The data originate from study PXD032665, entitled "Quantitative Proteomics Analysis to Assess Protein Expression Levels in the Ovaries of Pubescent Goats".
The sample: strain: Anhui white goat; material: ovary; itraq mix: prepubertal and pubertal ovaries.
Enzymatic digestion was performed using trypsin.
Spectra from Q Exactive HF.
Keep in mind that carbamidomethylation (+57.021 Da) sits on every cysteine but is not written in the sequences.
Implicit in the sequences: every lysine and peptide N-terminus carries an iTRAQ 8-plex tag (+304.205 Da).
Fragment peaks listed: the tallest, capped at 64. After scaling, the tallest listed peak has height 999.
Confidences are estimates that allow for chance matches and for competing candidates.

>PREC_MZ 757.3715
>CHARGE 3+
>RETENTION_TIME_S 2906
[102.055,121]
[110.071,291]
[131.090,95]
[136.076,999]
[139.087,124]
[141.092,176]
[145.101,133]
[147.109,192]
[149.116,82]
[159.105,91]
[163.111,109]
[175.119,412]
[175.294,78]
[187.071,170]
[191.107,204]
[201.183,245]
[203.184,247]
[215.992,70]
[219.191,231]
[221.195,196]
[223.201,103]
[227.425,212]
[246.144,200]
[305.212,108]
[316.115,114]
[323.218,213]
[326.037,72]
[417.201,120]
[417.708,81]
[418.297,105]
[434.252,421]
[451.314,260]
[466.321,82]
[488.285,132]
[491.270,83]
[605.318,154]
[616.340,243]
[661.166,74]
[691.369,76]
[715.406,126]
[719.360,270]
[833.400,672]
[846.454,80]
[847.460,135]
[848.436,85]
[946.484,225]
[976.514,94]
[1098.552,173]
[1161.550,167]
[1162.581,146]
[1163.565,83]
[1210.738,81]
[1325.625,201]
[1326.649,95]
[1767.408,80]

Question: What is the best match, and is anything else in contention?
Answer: EGGGNNLYGEEMVQALER
Est. probability: 99%

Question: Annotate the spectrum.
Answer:
  102.06 imm. E
  136.08 imm. Y
  175.12 y1
  187.07 int(GE)
  305.21 whole tag
  434.25 b1
  488.29 y4
  491.27 b2
  605.32 b4
  616.34 y5
  691.37 a5
  715.41 y6
  719.36 b5
  833.40 b6
  846.45 y7
  946.48 b7
  1161.55 y10

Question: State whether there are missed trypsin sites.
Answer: Zero.

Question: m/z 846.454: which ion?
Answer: At m/z 846.454: y7, corresponding to the last 7 residues (MVQALER), charge 1+.

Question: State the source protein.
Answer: Glutathione synthetase (GSS, A0A452G5S8), residues 368 to 385.

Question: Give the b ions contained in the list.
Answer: b1, b2, b4, b5, b6 and b7.